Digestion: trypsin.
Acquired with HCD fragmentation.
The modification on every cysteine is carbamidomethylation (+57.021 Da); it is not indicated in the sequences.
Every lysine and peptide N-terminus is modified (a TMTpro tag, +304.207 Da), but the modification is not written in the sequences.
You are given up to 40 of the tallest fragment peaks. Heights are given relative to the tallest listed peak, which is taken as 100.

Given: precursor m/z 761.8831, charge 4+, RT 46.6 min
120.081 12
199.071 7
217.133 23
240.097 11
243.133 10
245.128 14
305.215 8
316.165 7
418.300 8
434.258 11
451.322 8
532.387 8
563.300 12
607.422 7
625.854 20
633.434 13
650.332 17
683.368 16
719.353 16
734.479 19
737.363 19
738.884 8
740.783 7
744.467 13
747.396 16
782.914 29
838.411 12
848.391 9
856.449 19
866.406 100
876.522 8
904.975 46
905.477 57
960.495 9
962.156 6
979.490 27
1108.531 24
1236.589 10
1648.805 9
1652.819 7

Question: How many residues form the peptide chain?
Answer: Residue count: 22.

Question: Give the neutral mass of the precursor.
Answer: M = (m/z − 1.00728) × 4 = 3043.503 Da.

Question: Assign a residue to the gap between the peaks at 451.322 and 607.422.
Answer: The interval measures 156.100 and matches arginine (R), residue mass 156.101.

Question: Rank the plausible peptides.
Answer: EESSELEQPFAQDTSSVGPDRK
Confidence: fairly confident
Close rivals: none close

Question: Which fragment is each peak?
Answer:
120.081: imm. F
217.133: int. PF-CO
243.133: int. EL
245.128: int. PF
305.215: intact tag
316.165: int. PFA
434.258: b1+
451.322: y1+
563.300: b2+
607.422: y2+
625.854: y9++
650.332: b3+
683.368: y10++
719.353: b4-H2O+
737.363: b4+
738.884: y11-NH3++
747.396: y11++
782.914: y12++
838.411: a5+
848.391: b5-H2O+
856.449: y13++
866.406: b5+
876.522: y5+
904.975: y14++
905.477: y14++ isotope
960.495: y15-NH3++
979.490: b6+
1108.531: b7+
1236.589: b8+

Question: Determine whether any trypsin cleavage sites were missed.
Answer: The count is 1, after R21.